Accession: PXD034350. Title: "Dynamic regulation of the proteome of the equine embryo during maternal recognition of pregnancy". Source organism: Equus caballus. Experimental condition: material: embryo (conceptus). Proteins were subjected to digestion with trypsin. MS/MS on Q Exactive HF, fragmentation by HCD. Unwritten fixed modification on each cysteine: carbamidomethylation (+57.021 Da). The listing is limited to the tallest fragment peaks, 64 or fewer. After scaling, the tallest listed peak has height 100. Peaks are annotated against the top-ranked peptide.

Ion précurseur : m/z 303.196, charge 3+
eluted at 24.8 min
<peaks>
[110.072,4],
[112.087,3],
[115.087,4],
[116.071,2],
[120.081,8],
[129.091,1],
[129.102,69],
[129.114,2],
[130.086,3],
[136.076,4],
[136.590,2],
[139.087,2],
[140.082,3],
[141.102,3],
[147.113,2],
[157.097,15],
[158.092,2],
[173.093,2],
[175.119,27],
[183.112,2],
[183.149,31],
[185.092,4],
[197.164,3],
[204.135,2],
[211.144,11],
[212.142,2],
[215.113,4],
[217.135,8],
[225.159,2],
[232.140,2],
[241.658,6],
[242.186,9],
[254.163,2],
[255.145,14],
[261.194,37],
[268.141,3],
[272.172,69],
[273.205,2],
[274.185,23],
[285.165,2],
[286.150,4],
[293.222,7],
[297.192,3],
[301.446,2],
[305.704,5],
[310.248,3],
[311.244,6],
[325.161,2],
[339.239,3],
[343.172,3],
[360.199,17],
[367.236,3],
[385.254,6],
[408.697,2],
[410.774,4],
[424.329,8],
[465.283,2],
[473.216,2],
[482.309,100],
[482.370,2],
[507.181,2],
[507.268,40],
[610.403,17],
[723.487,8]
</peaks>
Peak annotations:
175.119 y1
272.172 y2
136.590 y2^2+
385.254 y3
482.309 y4
241.658 y4^2+
610.403 y5
305.704 y5^2+
723.487 y6
410.774 y7^2+
274.185 y7^3+
185.092 b2
367.236 b7^2+
158.092 y1-NH3
254.163 y2-H2O
255.145 y2-NH3
465.283 y4-NH3
157.097 a2
297.192 prec-H2O^3+
183.149 internal PL-CO
211.144 internal PL
242.186 internal LK
339.239 internal PLK
112.087 imm R-NH3
129.114 imm R
Best match: SPLKPLPR
How sure: confident
Molecular formula: C42H74N12O10
Theoretical neutral mass: 906.5651 Da
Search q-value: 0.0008
Observed mass: 906.566 Da
Order taken from the database: none